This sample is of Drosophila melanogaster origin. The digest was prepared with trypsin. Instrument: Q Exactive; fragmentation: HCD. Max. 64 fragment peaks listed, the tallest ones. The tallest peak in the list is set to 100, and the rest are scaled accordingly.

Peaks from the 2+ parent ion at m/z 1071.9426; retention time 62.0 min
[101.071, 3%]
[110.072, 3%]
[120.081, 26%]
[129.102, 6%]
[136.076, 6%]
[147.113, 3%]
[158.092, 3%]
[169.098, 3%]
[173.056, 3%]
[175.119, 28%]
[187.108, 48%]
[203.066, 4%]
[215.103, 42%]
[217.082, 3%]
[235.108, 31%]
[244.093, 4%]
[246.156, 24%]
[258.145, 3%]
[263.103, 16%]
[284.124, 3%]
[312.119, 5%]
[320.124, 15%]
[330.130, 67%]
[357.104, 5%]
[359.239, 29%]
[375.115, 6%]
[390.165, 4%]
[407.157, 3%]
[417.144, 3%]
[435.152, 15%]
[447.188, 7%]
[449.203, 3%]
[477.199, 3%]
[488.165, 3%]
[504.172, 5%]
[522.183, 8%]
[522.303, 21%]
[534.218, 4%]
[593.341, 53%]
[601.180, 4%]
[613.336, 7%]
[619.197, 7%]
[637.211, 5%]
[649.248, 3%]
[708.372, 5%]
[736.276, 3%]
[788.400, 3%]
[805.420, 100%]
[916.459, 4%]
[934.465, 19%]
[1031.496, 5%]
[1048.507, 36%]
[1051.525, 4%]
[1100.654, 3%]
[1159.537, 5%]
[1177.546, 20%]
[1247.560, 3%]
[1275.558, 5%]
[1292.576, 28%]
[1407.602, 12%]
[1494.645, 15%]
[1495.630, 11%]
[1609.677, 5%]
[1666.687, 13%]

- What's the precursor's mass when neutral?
  2141.871 Da, calculated as (m/z − 1.00728) × 2.

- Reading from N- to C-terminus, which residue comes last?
  The residue is arginine (R).

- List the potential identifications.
  DVDFGDSDN[Deamidated]ENEPDAYLAR
Assignment confidence: 99%
Competing matches: none

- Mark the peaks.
  * 805.420 = y7
* 330.130 = b3
* 593.341 = y5
* 187.108 = a2
* 215.103 = b2
* 1048.507 = y9
* 235.108 = int(AY)
* 359.239 = y3
* 1292.576 = y11
* 175.119 = y1
* 120.081 = imm(F)
* 246.156 = y2
* 522.303 = y4
* 1177.546 = y10
* 934.465 = y8
* 263.103 = int(DF)
* 435.152 = int(DFGD)
* 320.124 = int(DFG)
* 1494.645 = y13
* 1666.687 = y15
* 1407.602 = y12
* 447.188 = int(PDAY)
* 136.076 = imm(Y)
* 375.115 = int(GDSD)
* 708.372 = y6
* 312.119 = b3-H2O
* 1275.558 = y11-NH3
* 1159.537 = y10-H2O
* 1609.677 = y14
* 244.093 = int(EN)
* 916.459 = y8-H2O
* 203.066 = int(DS)
* 534.218 = b5
* 449.203 = a4
* 407.157 = int(FGDS)
* 477.199 = b4
* 488.165 = int(N[Deamidated]ENE)
* 788.400 = y7-NH3
* 649.248 = b6
* 736.276 = b7
* 173.056 = int(GD)
* 158.092 = y1-NH3
* 284.124 = int(PDA)

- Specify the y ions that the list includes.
  y1, y2, y3, y4, y5, y6, y7, y8, y9, y10, y11, y12, y13, y14 and y15.

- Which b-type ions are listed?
  b2, b3, b4, b5, b6 and b7.